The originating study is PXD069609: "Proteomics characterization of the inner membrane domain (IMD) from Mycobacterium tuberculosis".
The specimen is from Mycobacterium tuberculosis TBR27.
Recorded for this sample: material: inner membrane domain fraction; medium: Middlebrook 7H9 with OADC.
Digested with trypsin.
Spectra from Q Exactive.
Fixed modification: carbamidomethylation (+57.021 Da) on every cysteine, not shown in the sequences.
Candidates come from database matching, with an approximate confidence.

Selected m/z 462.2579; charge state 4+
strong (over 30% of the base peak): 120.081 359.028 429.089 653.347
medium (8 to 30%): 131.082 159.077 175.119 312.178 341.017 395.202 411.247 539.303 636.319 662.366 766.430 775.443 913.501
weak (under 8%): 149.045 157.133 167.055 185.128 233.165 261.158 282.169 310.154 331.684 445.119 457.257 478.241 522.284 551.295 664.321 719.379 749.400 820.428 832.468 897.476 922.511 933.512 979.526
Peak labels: 175.119 y_1 +R; 312.178 y_2 +H; 411.247 y_3 +V; 539.303 y_4 +Q; 653.347 y_5 +N; 766.430 y_6 +L; 913.501 y_7 +F; 457.257 y_7++; 159.077 b_2 +TG; 636.319 b_7; 749.400 b_8 +I; 820.428 b_9 +A; 933.512 b_10 +L; 522.284 y_4-NH3; 131.082 a_2; 157.133 internal AI-CO; 185.128 internal AI; 233.165 internal LF-CO; 261.158 internal LF; 310.154 internal TAH; 478.241 internal PTAHA; 120.081 F immonium
Proposed peptide: TGPTAHAIALFLNQVHR
P(correct): 99%
Not ruled out: none found
Elemental formula: C83H132N26O22; Calculated monoisotopic mass: 1845.0009 Da; Matched intensity: 54%; Observed mass: 1845.002 Da